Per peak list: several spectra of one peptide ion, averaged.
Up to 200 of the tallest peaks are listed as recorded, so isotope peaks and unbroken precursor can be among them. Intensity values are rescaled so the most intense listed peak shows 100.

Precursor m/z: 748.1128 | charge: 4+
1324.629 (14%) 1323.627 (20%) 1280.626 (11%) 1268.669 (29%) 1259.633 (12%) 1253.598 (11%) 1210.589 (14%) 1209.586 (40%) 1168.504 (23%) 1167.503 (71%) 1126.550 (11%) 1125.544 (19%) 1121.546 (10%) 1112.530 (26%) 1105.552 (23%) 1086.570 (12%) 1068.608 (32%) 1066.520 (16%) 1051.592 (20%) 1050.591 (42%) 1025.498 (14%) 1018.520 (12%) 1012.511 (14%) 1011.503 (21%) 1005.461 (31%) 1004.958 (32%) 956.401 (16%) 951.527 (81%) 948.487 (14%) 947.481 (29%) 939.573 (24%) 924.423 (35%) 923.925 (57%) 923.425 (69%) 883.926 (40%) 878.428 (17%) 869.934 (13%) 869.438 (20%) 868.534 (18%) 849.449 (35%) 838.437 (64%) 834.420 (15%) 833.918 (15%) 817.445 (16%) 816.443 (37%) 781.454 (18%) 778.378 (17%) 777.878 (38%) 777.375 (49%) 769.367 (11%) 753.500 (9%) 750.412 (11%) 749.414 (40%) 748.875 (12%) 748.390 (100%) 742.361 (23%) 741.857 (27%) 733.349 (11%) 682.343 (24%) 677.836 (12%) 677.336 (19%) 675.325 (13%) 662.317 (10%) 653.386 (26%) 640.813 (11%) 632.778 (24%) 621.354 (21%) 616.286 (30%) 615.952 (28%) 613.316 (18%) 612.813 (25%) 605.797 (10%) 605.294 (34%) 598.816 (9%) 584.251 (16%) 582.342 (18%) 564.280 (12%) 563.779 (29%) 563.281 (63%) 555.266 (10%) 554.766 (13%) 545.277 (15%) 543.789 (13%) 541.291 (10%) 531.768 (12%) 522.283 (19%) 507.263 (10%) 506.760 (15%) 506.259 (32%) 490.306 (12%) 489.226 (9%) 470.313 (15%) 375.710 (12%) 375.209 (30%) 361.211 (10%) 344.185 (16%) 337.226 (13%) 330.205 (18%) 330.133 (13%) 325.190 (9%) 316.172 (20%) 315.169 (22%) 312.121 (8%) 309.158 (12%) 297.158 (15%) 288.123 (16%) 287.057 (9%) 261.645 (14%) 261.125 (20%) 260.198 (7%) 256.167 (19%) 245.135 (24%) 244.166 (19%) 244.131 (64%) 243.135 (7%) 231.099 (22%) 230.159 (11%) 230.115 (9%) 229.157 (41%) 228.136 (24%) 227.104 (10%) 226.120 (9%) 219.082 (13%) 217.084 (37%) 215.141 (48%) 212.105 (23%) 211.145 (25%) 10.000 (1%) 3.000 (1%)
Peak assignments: internal AIA 256.17, y2+ 260.20, b4++ 261.65, internal EEA-H2O 312.12, internal EEA 330.13, b6++ 375.21, b6++ 13C 375.71, b8++ 506.26, b8++ 13C 506.76, b8++ 13C2 507.26, b4+ 522.28, b9-NH3++ 554.77, b9-NH3++ 13C 555.27, b9++ 563.28, b9++ 13C 563.78, b9++ 13C2 564.28, y5+ 582.34, b10++ 612.81, b10++ 13C 613.32, b5+ 621.35, y12++ 662.32, b11++ 677.34, b11++ 13C 677.84, b12-NH3++ 733.35, b12++ 741.86, b12++ 13C 742.36, b13++ 777.38, b13++ 13C 777.88, b13++ 13C2 778.38, y7+ 816.44, y7+ 13C 817.45, b14++ 833.92, b14++ 13C 834.42, b15++ 869.44, b15++ 13C 869.93, y8+ 947.48, y8+ 13C 948.49, b8+ 1011.50, b8+ 13C 1012.51, y9+ 1018.52, y10+ 1105.55, b9+ 1125.54, b9+ 13C 1126.55, y12-CH4SO+ 1259.63, y12+ 1323.63, y12+ 13C 1324.63
Hits:
  HRLDVQFDNVEEAIAM[Oxidation]SAMYAANHLK (0.98)
Modified residues: oxidation on M16 | Chemical formula: C129H201N37O41S2 | Theoretical neutral mass: 2988.4222 Da | Matched intensity: 31% | Source protein: Pyruvate kinase II (pykA, P21599) | Protein positions: 352-377 | Taxon: Escherichia coli

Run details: Organism(s): Escherichia coli. The experiment used HCD for fragmentation.